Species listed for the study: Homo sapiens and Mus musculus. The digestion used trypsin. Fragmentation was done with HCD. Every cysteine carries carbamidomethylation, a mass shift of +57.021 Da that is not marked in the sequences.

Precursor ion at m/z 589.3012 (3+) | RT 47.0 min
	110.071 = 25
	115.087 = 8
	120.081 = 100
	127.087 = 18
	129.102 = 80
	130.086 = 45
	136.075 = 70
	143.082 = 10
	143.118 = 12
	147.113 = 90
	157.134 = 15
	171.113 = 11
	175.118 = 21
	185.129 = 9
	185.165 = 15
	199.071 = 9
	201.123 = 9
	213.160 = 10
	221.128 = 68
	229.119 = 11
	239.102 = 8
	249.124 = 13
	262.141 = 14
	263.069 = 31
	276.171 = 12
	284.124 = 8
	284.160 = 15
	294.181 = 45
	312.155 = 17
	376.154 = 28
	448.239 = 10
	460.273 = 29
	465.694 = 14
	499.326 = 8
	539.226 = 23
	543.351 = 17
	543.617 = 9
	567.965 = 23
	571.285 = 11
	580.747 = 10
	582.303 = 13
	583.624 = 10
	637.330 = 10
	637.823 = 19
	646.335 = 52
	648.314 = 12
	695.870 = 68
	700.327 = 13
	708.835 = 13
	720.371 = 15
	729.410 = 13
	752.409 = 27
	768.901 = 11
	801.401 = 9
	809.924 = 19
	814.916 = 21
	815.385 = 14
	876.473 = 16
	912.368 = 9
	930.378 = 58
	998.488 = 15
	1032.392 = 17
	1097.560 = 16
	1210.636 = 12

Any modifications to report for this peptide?
The answer is yes: oxidation on M1.

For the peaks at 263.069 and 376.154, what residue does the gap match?
The separation is 113.085, consistent with leucine or isoleucine (L/I) at residue mass 113.084.

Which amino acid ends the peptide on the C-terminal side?
It is lysine (K).

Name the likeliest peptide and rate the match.
* M(+15.99)DLVQEDQRDLIFK, 90%

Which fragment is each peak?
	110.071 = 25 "n/a"
	115.087 = 8 "n/a"
	120.081 = 100 "imm F"
	127.087 = 18 "n/a"
	129.102 = 80 "y1-H2O"
	130.086 = 45 "y1-NH3"
	136.075 = 70 "n/a"
	143.082 = 10 "n/a"
	143.118 = 12 "n/a"
	147.113 = 90 "y1"
	157.134 = 15 "n/a"
	171.113 = 11 "n/a"
	175.118 = 21 "n/a"
	185.129 = 9 "n/a"
	185.165 = 15 "LV-CO internal"
	199.071 = 9 "b2-CH4SO"
	201.123 = 9 "DL-CO internal"
	213.160 = 10 "LV internal"
	221.128 = 68 "n/a"
	229.119 = 11 "DL internal"
	239.102 = 8 "n/a"
	249.124 = 13 "n/a"
	262.141 = 14 "n/a"
	263.069 = 31 "b2"
	276.171 = 12 "y2-H2O"
	284.124 = 8 "n/a"
	284.160 = 15 "n/a"
	294.181 = 45 "y2"
	312.155 = 17 "b3-CH4SO"
	376.154 = 28 "b3"
	448.239 = 10 "n/a"
	460.273 = 29 "y7^2+"
	465.694 = 14 "n/a"
	499.326 = 8 "n/a"
	539.226 = 23 "n/a"
	543.351 = 17 "n/a"
	543.617 = 9 "n/a"
	567.965 = 23 "precursor-CH4SO^3+"
	571.285 = 11 "n/a"
	580.747 = 10 "n/a"
	582.303 = 13 "y9^2+"
	583.624 = 10 "precursor-NH3^3+"
	637.330 = 10 "y10-H2O^2+"
	637.823 = 19 "y10-NH3^2+"
	646.335 = 52 "y10^2+"
	648.314 = 12 "n/a"
	695.870 = 68 "y11^2+"
	700.327 = 13 "n/a"
	708.835 = 13 "n/a"
	720.371 = 15 "n/a"
	729.410 = 13 "n/a"
	752.409 = 27 "y12^2+"
	768.901 = 11 "n/a"
	801.401 = 9 "n/a"
	809.924 = 19 "y13^2+"
	814.916 = 21 "n/a"
	815.385 = 14 "n/a"
	876.473 = 16 "n/a"
	912.368 = 9 "n/a"
	930.378 = 58 "n/a"
	998.488 = 15 "n/a"
	1032.392 = 17 "n/a"
	1097.560 = 16 "n/a"
	1210.636 = 12 "n/a"